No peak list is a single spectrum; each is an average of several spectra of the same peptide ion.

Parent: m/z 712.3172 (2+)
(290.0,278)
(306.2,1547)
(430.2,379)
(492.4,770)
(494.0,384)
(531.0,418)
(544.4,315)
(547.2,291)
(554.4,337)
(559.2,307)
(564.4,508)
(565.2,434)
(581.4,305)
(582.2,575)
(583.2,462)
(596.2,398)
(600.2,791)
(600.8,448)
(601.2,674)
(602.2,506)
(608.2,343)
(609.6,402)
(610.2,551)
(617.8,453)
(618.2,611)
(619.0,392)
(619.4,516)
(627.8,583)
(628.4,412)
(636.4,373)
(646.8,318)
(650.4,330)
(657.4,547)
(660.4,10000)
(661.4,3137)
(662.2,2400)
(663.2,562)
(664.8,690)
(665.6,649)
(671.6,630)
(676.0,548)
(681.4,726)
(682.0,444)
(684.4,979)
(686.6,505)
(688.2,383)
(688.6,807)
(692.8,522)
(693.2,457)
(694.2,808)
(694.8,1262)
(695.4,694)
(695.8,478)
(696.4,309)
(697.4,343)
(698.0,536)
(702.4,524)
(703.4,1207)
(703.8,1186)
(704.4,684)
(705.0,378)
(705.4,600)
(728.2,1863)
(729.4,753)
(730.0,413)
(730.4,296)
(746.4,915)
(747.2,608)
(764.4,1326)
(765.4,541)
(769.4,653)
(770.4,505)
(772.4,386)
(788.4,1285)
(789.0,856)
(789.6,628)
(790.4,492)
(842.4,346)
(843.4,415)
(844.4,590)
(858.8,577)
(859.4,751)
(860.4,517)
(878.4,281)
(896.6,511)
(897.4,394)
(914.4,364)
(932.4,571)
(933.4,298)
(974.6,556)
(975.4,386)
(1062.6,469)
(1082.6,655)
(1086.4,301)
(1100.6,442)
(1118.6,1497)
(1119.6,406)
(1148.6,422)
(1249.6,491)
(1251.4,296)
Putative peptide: STSSSDAQPAWMR
Posterior probability: 0.99
Modified residues: none; Chemical formula: C58H90N18O22S; Calculated mass: 1422.6198 Da; Cleavages seen: 8 of 12
Peak labels: 306.2 is y2, 492.4 is y3, 636.4 is b7, 660.4 is y5, 661.4 is y5 iso1, 703.4 is precursor-H2O++, 746.4 is b8-H2O, 764.4 is b8, 765.4 is b8 iso1, 788.4 is y6, 843.4 is b9-H2O, 844.4 is b9-NH3, 859.4 is y7, 860.4 is y7 iso1, 914.4 is b10-H2O, 932.4 is b10, 933.4 is b10 iso1, 974.6 is y8, 975.4 is y8 iso1, 1100.6 is b11-H2O, 1118.6 is b11, 1119.6 is b11 iso1, 1148.6 is y10, 1249.6 is b12

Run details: Sampled organism(s): Danio rerio. Peptide fragmentation: CID. MS2 resolution: low (0.5 m/z tolerance).